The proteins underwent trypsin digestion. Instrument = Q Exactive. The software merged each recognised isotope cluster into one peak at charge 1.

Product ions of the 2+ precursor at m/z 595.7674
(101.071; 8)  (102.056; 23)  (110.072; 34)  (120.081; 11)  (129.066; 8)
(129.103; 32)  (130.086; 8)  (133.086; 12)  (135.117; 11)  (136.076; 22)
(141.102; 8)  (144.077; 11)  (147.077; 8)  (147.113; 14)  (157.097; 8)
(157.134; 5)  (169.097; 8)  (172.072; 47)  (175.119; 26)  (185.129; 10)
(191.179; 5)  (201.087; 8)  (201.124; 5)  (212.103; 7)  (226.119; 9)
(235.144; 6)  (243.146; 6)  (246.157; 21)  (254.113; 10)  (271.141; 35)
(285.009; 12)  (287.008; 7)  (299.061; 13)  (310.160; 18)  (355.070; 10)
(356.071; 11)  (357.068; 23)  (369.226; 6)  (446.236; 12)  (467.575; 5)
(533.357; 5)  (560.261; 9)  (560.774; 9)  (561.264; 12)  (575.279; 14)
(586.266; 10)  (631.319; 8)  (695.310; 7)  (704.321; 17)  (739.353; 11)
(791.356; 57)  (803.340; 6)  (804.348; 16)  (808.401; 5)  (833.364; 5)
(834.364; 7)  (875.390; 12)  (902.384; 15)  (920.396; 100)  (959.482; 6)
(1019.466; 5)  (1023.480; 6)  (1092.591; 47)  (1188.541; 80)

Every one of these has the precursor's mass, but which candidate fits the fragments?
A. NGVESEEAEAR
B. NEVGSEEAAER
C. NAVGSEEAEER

The answer is A.

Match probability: 0.99
Peak annotations: 920.396 [y(8)] | 791.356 [y(7)] | 172.072 [b(2)] | 271.141 [b(3)] | 175.119 [y(1)] | 102.056 [Imm-E] | 246.157 [y(2)] | 704.321 [y(6)] | 902.384 [y(8)-H2O] | 575.279 [y(5)] | 446.236 [y(4)] | 144.077 [a(2)] | 254.113 [b(3)-NH3] | 243.146 [a(3)] | 1019.466 [y(9)]